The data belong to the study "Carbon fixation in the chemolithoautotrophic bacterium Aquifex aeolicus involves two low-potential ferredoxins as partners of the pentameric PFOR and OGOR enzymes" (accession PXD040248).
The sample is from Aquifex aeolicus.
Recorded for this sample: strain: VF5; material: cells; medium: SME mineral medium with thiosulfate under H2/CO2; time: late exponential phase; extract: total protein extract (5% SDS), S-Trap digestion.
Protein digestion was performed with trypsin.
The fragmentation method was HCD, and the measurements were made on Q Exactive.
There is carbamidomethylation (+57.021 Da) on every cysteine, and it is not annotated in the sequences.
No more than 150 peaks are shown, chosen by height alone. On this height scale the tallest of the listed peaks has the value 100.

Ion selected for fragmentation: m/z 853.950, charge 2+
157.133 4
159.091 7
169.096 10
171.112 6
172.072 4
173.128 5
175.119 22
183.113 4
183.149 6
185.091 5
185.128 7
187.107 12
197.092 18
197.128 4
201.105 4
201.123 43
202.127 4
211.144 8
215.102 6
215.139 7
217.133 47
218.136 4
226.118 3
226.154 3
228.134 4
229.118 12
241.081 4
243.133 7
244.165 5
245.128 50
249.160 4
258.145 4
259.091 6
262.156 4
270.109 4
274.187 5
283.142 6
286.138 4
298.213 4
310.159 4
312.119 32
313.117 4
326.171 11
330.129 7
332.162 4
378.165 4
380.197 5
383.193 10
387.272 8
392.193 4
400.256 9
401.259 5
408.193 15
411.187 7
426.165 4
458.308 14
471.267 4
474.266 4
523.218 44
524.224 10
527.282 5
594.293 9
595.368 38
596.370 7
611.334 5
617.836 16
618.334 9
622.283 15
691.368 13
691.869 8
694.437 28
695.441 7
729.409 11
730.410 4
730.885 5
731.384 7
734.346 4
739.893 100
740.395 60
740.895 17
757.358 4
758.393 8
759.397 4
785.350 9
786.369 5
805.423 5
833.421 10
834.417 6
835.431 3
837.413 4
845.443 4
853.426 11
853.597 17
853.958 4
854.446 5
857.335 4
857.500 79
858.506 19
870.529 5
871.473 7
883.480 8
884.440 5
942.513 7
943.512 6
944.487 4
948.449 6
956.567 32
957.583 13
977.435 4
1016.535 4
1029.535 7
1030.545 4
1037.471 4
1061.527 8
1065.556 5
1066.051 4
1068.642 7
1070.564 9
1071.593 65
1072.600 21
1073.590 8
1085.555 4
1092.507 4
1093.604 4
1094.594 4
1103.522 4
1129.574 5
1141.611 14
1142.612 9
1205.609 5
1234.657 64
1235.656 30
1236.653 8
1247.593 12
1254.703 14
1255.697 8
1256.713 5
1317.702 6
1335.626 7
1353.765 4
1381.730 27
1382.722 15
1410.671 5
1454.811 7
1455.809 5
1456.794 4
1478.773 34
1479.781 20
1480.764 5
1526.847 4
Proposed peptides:
- DIPFYDVYVHALVR | confident, 99%
Formula: C82H119N19O21
Monoisotopic mass: 1705.8828 Da
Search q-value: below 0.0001
Protein: Valine--tRNA ligase (valS, O67411)
Residues: 781-794
Taxon: Aquifex aeolicus
Stretches of unproven order: D1-I2
Annotated peaks:
175.12	y1
274.19	y2
387.27	y3
458.31	y4
595.37	y5
694.44	y6
857.50	y7
956.57	y8
1071.59	y9
1234.66	y10
617.84	y10²⁺
1381.73	y11
691.37	y11²⁺
1478.77	y12
739.89	y12²⁺
229.12	b2
326.17	b3
730.89	y12-H2O²⁺
731.38	y12-NH3²⁺
201.12	a2
157.13	int AL-CO
183.15	int IP-CO
185.13	int AL
187.11	int DV-CO
211.14	int IP
215.10	int DV
217.13	int PF-CO
245.13	int PF
378.17	int YDV
408.19	int PFY
426.17	int FYD
523.22	int PFYD
622.28	int PFYDV
785.35	int PFYDVY
202.13	a2 13C
218.14	int PF-CO 13C
524.22	int PFYD 13C
596.37	y5 13C
618.33	y10²⁺ 13C
691.87	y11²⁺ 13C
695.44	y6 13C
740.40	y12²⁺ 13C
740.90	y12²⁺ 13C2
858.51	y7 13C
1072.60	y9 13C
1235.66	y10 13C
1236.65	y10 13C2
1382.72	y11 13C
1479.78	y12 13C